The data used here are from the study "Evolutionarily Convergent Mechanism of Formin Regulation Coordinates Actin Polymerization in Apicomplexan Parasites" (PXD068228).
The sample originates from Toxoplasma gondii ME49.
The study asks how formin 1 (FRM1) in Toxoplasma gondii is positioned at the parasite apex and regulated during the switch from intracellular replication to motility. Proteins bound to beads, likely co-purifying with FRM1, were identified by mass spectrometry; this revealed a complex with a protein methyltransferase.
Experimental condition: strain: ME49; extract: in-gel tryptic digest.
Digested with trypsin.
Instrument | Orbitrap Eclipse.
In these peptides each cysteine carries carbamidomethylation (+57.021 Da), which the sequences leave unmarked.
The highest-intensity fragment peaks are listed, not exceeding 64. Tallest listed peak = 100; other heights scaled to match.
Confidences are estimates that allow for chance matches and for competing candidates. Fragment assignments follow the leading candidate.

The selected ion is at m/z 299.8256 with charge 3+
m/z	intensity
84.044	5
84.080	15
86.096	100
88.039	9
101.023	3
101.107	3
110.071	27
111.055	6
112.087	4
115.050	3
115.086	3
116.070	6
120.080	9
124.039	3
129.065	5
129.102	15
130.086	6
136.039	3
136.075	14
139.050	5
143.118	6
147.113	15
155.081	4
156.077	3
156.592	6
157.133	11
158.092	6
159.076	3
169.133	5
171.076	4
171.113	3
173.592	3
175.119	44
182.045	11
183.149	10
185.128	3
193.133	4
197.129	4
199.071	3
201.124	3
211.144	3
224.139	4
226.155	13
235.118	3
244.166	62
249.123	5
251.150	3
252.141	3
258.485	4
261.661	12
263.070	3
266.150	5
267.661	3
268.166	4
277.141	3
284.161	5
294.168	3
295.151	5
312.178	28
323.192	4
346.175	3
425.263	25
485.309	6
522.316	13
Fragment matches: L/I immonium 86.096 | a1 88.039 | H immonium 110.071 | R-17 immonium 112.087 | y2^2+ 156.592 | y1-17 158.092 | y1 175.119 | internal LP-28 183.149 | b2-64 199.071 | internal LP 211.144 | internal LH 251.150 | y4^2+ 261.661 | b2 263.070 | y2-18 294.168 | y2-17 295.151 | y2 312.178 | y3 425.263 | y4 522.316
ID: DM[+15.9949]LPLHR, 0.99
Molecular formula: C38H64N12O11S; Precursor mass error: +1.3 ppm; Share of listed intensity explained: 49%; From protein: Rhoptry neck protein 2 (RON2, B6KV60); Protein positions: 482-488; Precursor neutral mass: 896.455 Da; Residues the ladder does not order: D1-M2